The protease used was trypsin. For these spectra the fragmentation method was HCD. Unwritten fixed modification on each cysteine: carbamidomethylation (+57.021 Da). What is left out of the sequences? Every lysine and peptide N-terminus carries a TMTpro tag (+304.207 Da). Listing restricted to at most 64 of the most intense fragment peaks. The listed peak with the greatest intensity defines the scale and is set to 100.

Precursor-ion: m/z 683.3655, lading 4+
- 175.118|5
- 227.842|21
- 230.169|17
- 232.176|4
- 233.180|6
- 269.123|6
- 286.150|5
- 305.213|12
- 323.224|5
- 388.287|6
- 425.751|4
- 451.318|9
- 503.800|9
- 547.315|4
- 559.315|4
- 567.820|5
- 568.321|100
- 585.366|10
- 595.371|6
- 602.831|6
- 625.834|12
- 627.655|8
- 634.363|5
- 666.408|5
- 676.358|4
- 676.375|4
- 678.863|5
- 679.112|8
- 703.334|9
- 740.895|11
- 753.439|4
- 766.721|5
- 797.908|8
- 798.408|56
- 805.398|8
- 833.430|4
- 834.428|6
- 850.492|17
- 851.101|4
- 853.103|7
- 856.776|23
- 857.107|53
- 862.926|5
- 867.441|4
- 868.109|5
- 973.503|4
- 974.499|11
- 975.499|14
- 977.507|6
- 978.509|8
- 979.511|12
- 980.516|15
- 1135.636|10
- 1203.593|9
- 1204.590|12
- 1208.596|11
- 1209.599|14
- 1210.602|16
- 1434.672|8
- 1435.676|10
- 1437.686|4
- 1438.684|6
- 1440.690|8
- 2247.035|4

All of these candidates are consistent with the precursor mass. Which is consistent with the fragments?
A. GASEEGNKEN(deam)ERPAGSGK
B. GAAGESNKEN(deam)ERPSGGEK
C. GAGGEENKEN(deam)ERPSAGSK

Answer: C
Matches (b and y ions) = 3 for A, 3 for B and 18 for C.

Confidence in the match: near certain, 99%
Peaks accounted for:
451.32	y1
595.37	y3
666.41	y4
753.44	y5
850.49	y6
425.75	y6 2+
503.80	y7 2+
1135.64	y8
568.32	y8 2+
625.83	y9 2+
547.32	b4
676.36	b5
805.40	b6
676.38	b8 2+
740.90	b9 2+
798.41	b10 2+
862.93	b11 2+
627.66	b12 3+
559.32	y8-H2O 2+
678.86	precursor-H2O 4+
679.11	precursor-NH3 4+
286.15	internal ER
305.21	tag ion